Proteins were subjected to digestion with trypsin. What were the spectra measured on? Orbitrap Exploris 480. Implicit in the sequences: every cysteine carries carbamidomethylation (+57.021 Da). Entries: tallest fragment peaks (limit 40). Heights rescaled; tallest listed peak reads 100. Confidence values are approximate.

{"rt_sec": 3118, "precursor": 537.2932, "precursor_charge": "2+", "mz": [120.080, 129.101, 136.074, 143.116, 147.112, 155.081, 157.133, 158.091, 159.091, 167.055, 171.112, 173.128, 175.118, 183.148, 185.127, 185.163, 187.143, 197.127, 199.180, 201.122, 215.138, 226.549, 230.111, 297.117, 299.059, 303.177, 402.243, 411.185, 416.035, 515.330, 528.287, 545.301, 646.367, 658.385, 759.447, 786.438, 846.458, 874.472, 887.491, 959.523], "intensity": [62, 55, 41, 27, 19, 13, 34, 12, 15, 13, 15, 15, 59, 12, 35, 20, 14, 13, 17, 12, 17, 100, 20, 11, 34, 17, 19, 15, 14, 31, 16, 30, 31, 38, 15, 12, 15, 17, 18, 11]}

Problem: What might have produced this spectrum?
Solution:
  QADLMIVAGR, probability 0.99

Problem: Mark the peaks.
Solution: 158.09: y1-NH3, 175.12: y1, 297.12: b3-H2O, 303.18: y3, 402.24: y4, 411.19: b4-NH3, 515.33: y5, 528.29: prec-H2O++, 646.37: y6, 759.45: y7, 874.47: y8

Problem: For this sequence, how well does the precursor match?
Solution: Against the calculated m/z of 537.2922, the error is +1.8 ppm.

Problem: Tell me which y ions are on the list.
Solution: y1, y3, y4, y5, y6, y7 and y8.

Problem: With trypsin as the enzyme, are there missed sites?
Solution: No.